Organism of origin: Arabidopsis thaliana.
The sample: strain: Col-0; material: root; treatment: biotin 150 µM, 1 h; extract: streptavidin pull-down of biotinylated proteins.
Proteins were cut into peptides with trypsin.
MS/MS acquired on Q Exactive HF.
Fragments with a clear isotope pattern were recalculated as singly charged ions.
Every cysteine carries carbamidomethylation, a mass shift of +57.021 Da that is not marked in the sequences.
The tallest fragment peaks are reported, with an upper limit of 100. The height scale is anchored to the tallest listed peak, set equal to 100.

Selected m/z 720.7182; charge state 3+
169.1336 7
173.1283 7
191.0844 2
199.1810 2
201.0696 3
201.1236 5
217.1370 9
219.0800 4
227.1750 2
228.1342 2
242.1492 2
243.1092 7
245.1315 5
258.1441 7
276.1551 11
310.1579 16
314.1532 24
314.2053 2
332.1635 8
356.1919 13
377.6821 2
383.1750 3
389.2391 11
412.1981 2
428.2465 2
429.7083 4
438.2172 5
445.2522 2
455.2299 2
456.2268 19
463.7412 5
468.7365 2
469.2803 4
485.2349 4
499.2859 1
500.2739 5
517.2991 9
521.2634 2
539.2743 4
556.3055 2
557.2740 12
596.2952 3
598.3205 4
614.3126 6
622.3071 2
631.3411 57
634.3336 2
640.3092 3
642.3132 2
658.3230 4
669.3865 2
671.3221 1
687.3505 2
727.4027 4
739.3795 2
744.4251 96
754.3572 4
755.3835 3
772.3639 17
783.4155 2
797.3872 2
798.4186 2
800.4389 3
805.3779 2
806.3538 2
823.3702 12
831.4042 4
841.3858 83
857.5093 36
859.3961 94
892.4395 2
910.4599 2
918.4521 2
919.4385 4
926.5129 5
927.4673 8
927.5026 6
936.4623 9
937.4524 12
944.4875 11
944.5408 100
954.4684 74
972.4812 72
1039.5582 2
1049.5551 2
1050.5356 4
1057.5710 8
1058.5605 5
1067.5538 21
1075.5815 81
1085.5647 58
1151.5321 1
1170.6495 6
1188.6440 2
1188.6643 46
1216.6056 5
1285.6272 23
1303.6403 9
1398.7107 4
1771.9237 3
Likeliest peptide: TK(+226.08)TTNSILMSLINQLEK - 0.85 or another sequence or form - 0.15
Modified residues: biotinylation on K2; Elemental formula: C93H162N24O30S2; Error: -0.1 ppm; Explained intensity: 87%; Cleavages seen: 14 of 16
Explained peaks: 276.1551 = y2 +EK, 389.2391 = y3 +L, 517.2991 = y4 +Q, 631.3411 = y5 +N, 744.4251 = y6 +I, 857.5093 = y7 +L, 944.5408 = y8 +S, 1075.5815 = y9 +M, 1188.6643 = y10 +L, 456.2268 = b2 +TK(+226.08), 557.2740 = b3 +T, 658.3230 = b4 +T, 772.3639 = b5 +N, 859.3961 = b6 +S, 972.4812 = b7 +I, 1085.5647 = b8 +L, 1216.6056 = b9 +M, 1303.6403 = b10 +S, 258.1441 = y2-18, 499.2859 = y4-18, 500.2739 = y4-17, 614.3126 = y5-17, 727.4027 = y6-17, 1057.5710 = y9-18, 1058.5605 = y9-17, 1170.6495 = y10-18, 438.2172 = b2-18, 640.3092 = b4-18, 754.3572 = b5-18, 377.6821 = b5-18^2, 841.3858 = b6-18, 954.4684 = b7-18, 1067.5538 = b8-18, 1285.6272 = b10-18, 1398.7107 = b11-18, 831.4042 = a6, 944.4875 = a7, 173.1283 = int SI-28, 191.0844 = int MS-28, 199.1810 = int IL-28, 201.0696 = int MS-18, 201.1236 = int SI, 217.1370 = int LM-28, 219.0800 = int MS, 227.1750 = int IL, 228.1342 = int IN, 242.1492 = int QL, 243.1092 = int NQ, 245.1315 = int LM, 314.1532 = int LMS-18, 314.2053 = int SIL, 332.1635 = int LMS, 356.1919 = int INQ, 428.2465 = int NSIL, 469.2803 = int LINQ, 485.2349 = int NQLE, 671.3221 = int K(+226.08)TTN